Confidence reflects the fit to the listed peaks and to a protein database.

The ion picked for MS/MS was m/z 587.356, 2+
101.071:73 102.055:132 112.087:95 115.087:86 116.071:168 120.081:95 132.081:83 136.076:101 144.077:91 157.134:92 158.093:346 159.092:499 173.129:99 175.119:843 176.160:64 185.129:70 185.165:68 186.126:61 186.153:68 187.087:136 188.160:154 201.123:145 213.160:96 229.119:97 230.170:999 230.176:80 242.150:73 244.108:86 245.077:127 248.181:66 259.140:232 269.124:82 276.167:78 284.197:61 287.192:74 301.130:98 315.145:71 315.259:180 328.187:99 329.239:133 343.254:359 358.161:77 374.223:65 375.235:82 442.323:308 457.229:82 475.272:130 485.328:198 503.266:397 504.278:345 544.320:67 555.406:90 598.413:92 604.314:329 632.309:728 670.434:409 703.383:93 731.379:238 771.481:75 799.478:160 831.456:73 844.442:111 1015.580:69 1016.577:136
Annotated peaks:
175.119 y1 +R
276.167 y2 +T
375.235 y3 +V
504.278 y4 +E
831.456 y7 +VLD
343.254 b1 +[TMT6plex]-L
442.323 b2 +V
555.406 b3 +L
670.434 b4 +D
799.478 b5 +E
158.093 y1-NH3
259.140 y2-NH3
315.259 a1
771.481 a5
328.187 int. VLD
358.161 int. LDE
457.229 int. VLDE
102.055 Imm-E
112.087 Imm-R-NH3
230.170 cleaved tag
First choice: [TMT6plex]-LVLDEVTR (near certain, 99%)
Modified residues: a TMT 6/10/11-plex tag on the N-terminus | Chemical formula: C49[13C]4H93N12[15N]O16 | Calculated monoisotopic mass: 1172.6968 Da | Intensity explained: 46% | Backbone bonds with an ion: 7 of 7 | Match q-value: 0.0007 | Organism: Drosophila melanogaster | Observed mass: 1172.697 Da | Order not shown by the fragments: none

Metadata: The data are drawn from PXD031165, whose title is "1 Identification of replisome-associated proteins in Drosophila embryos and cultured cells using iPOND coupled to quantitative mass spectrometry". Organism(s): Drosophila melanogaster. Enzyme: trypsin. For these spectra the fragmentation method was HCD.